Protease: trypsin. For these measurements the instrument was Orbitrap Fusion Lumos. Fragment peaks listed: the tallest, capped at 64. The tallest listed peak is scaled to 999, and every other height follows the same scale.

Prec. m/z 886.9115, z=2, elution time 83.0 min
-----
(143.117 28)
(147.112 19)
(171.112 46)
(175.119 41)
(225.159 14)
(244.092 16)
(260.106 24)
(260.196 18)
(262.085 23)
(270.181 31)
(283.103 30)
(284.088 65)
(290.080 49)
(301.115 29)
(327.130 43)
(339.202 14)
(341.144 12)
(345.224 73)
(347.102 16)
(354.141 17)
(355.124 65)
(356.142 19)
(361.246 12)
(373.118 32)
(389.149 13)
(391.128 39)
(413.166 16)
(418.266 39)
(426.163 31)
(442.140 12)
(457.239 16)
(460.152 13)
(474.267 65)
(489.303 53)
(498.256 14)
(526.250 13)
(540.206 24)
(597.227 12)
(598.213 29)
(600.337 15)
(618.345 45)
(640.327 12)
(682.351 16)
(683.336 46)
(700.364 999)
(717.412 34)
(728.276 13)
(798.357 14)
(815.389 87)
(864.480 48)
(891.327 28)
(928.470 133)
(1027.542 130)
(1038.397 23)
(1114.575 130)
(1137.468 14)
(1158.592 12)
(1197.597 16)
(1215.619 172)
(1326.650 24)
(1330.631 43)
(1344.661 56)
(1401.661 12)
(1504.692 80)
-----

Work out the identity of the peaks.
y1 at 147.112 | y2 at 260.196 | y3 at 361.246 | y4 at 418.266 | y5 at 489.303 | y6 at 618.345 | y7 at 717.412 | y8 at 864.480 | y9 at 1027.542 | y10 at 1158.592 | y12 at 1330.631 | y13 at 1401.661 | b3 at 301.115 | y6-18 at 600.337 | y11-18 at 1197.597 | b3-18 at 283.103 | b3-17 at 284.088 | b4-18 at 354.141 | b4-17 at 355.124 | b5-17 at 426.163 | b6-18 at 540.206 | b7-18 at 597.227 | b7-17 at 598.213 | b9-18 at 891.327 | b10-18 at 1038.397 | b11-18 at 1137.468 | int(GDA) at 244.092

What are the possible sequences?
QGDAADGMYFVEAGTIK
Confidence: 99%
Probably mixed in: GLVC[+57.0215]ETSVLDPEEGIR, 2+, precursor 887.44. Ions: b2 at 171.112 | y1 at 175.119 | b3 at 270.181 | y3 at 345.224 | y4 at 474.267 | y6 at 700.364 | y7 at 815.389 | y8 at 928.470 | y10 at 1114.575 | y11 at 1215.619 | y12 at 1344.661 | y13 at 1504.692